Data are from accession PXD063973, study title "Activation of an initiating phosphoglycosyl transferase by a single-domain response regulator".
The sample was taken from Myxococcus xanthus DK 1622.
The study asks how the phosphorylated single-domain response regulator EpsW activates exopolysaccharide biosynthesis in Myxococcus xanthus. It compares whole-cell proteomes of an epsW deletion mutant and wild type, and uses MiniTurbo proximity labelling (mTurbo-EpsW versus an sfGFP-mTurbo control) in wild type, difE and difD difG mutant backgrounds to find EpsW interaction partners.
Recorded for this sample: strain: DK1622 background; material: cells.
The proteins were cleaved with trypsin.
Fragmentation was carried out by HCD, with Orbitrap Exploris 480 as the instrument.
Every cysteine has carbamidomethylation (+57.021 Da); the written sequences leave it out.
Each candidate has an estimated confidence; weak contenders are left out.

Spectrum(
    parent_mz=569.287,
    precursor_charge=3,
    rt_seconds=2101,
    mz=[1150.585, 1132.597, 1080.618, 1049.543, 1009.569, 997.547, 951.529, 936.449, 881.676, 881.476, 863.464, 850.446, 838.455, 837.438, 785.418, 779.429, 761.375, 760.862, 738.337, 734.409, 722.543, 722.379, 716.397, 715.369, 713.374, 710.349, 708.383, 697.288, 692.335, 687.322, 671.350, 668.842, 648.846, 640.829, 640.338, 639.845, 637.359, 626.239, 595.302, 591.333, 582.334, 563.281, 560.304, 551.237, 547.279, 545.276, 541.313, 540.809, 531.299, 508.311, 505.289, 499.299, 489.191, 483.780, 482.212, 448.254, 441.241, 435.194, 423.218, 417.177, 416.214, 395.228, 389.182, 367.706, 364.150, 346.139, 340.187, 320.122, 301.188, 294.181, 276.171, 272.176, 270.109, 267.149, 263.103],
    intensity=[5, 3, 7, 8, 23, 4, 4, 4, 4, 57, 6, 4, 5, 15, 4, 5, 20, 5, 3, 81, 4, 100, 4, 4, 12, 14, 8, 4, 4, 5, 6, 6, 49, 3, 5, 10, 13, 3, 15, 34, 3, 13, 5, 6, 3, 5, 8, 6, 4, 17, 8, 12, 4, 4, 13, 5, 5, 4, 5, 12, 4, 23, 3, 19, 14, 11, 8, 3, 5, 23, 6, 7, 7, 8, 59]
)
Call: DFFDTAKFPEITFK
P(correct): 99%
Alternatives: none
Modified residues: none; Molecular formula: C83H116N16O23; Monoisotopic mass: 1704.8399 Da; Explained intensity: 71%; Bond coverage: 11 of 13; Source protein: YceI-like family protein (MXAN_5877, Q1D009); Position in protein: 92-105; Protein's organism: Myxococcus xanthus; Precursor neutral mass: 1704.839 Da; Peptide ends: one end was not made by the enzyme; Order taken from the database: D1-F2, F13-K14
Fragment ions:
- b2, 263.10
- y2-H2O, 276.17
- y2, 294.18
- internal TAK, 301.19
- internal PEI, 340.19
- internal FDT-H2O, 346.14
- internal FDT, 364.15
- y6^2+, 367.71
- y3, 395.23
- internal DTAK, 416.21
- y7^2+, 441.24
- internal TAKF, 448.25
- y8^2+, 505.29
- y4, 508.31
- y9^2+, 540.81
- y9^2+ isotope, 541.31
- prec-H2O^3+, 563.28
- y10^2+, 591.33
- b5, 626.24
- y5, 637.36
- y11-H2O^2+, 639.85
- y11-NH3^2+, 640.34
- y11^2+, 648.85
- b6, 697.29
- y12-H2O^2+, 713.37
- y6-H2O, 716.40
- y12^2+, 722.38
- y6, 734.41
- y7-H2O, 863.46
- y7, 881.48
- y8, 1009.57
- y9, 1080.62